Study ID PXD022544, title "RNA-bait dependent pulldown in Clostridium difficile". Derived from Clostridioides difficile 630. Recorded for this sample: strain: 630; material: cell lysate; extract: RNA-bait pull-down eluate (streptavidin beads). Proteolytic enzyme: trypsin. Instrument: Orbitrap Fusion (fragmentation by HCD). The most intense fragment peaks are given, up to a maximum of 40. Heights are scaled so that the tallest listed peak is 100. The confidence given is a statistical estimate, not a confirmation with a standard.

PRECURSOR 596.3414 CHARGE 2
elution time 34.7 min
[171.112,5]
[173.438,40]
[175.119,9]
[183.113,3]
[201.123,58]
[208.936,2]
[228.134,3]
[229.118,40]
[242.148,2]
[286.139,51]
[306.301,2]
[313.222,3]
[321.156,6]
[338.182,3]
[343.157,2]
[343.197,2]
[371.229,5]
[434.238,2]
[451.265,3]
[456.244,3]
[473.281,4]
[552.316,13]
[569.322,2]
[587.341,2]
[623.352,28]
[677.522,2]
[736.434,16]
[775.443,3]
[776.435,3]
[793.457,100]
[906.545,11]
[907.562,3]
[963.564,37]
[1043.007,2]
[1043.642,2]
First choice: DLGIGLATLYR (99%)
Mods: none; Explained intensity: 86%; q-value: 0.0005; Protein: Transcriptional regulator, sigma-54-dependent (CD630_31860, Q181V1); Location: 585-595; Protein's organism: Clostridioides difficile; Stretches of unproven order: D1-L2
Peaks accounted for: 793.457 y7; 201.123 a2; 286.139 b3; 229.118 b2; 963.564 y9; 623.352 y5; 736.434 y6; 552.316 y4; 906.545 y8; 175.119 y1; 321.156 y2-NH3; 171.112 internal LG; 473.281 y9-H2O^2; 228.134 internal GIG; 775.443 y7-H2O; 776.435 y7-NH3; 456.244 b5; 451.265 y3; 338.182 y2; 434.238 y3-NH3; 343.197 internal GLAT; 569.322 b6; 587.341 precursor-H2O^2; 242.148 internal GLA